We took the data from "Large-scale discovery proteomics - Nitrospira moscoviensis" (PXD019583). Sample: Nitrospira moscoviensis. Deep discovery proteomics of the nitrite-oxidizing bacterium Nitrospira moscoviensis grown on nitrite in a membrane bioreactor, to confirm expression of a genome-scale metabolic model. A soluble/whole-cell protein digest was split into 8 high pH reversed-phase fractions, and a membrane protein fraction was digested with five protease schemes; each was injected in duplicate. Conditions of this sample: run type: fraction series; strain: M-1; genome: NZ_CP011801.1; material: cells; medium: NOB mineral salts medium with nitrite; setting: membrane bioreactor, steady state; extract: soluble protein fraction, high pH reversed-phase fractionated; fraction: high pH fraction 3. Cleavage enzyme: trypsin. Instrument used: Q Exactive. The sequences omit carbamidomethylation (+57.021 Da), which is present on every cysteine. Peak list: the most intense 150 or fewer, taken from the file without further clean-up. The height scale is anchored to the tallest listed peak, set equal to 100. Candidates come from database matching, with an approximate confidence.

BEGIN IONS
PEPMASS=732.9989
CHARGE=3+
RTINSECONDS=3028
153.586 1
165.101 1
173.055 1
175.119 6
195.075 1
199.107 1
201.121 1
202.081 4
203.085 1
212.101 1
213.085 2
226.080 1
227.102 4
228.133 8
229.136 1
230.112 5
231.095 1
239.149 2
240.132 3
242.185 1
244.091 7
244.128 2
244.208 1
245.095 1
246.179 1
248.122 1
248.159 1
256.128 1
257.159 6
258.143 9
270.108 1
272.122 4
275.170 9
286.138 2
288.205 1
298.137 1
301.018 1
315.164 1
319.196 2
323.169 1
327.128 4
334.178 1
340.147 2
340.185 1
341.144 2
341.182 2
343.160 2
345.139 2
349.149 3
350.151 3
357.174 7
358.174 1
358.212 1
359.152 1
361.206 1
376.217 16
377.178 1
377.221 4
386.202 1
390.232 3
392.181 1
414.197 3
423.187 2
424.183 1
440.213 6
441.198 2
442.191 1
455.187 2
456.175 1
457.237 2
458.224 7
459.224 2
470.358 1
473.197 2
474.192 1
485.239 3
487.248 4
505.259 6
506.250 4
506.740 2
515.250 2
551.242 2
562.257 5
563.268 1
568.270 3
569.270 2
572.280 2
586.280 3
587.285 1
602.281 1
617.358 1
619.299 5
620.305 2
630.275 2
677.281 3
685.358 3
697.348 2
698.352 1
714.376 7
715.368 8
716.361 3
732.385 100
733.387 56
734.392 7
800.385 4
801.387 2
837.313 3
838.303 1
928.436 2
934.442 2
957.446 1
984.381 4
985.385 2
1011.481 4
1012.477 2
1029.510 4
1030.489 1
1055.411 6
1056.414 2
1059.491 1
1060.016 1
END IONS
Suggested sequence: RAEQSLDQTIAFCDASNDR [secure, 99%]
Mods: only the fixed ones
Monoisotopic mass: 2195.9866 Da
Intensity explained: 18%
Cleavages seen: 12 of 18
Protein: Uncharacterized protein (NITMOv2_2252, A0A0K2GCJ5)
Position in protein: 66-84
Taxon: Nitrospira moscoviensis
Observed mass: 2195.975 Da
Explained peaks: 175.119 y1, 327.128 internal-EQS-H2O, 334.178 b6-H2O++, 345.139 internal-EQS, 357.174 internal-LDQ, 358.174 internal-LDQ isotope, 392.181 b7-NH3++, 458.224 internal-EQSL, 459.224 internal-EQSL isotope, 474.192 y4-NH3, 485.239 b4, 506.250 b9-H2O++, 506.740 b9-NH3++, 515.250 b9++, 562.257 y5, 572.280 b5, 677.281 y6, 685.358 b6, 800.385 b7, 801.387 b7 isotope, 837.313 y7, 928.436 b8, 984.381 y8, 985.385 y8 isotope, 1011.481 b9-H2O, 1012.477 b9-H2O isotope, 1055.411 y9, 1056.414 y9 isotope